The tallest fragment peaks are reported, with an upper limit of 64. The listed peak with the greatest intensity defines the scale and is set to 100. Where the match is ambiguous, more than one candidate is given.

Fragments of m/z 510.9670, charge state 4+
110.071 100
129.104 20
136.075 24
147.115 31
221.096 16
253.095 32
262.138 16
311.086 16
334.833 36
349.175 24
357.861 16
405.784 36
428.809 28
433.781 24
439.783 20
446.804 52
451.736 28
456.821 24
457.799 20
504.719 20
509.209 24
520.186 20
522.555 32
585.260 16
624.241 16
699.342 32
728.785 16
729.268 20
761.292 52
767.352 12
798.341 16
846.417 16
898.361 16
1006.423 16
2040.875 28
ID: HDQQHDHHC[Carbamidomethyl]FGGHVSDK (0.99)
Theoretical neutral mass: 2039.8405 Da
Precursor error: -0.8 ppm
Share of listed intensity explained: 43%
Backbone bonds with an ion: 11 of 16
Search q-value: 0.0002
Protein: Uncharacterized protein (E5676_scaffold376G001930, A0A5A7TMV4)
Residues the ladder does not order: H1-D2, H5-D6, H13-V14
Assigned peaks: immonium H at 110.071, y1-H2O at 129.104, y1 at 147.115, b2 at 253.095, y2 at 262.138, y3 at 349.175, b4 at 509.209, y7 at 699.342, b12^2 at 728.785, b6 at 761.292, y8 at 846.417, b7 at 898.361, y9 at 1006.423

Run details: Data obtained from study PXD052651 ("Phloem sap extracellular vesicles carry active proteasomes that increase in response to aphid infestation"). Species: Cucumis melo var. momordica. Sample conditions: material: phloem sap extracellular vesicles. Protease for the digest: trypsin. Instrument = TripleTOF 5600.